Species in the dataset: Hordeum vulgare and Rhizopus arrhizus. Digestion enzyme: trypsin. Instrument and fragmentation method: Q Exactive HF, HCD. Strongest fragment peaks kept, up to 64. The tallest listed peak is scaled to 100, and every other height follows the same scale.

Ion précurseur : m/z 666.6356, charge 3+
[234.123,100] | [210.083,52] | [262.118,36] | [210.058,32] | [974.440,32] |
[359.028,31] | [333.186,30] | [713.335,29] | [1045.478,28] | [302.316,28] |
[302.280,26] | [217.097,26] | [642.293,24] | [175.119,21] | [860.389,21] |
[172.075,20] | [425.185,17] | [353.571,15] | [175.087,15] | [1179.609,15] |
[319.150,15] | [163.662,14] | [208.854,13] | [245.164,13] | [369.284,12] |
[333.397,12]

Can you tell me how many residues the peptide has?
Residue count: 19.

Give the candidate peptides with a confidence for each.
NFYGPGGPYANFAGHDASR
Assignment confidence: 0.99
Runners-up: none

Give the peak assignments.
y1	175.119
y3	333.186
y6	642.293
y7	713.335
y8	860.389
y9	974.440
y10	1045.478
b2	262.118
b3	425.185
a2	234.123

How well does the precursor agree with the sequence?
Expected m/z 666.6345; deviation +1.7 ppm.

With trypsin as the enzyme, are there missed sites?
Count: 0.

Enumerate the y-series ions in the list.
y1, y3, y6, y7, y8, y9 and y10.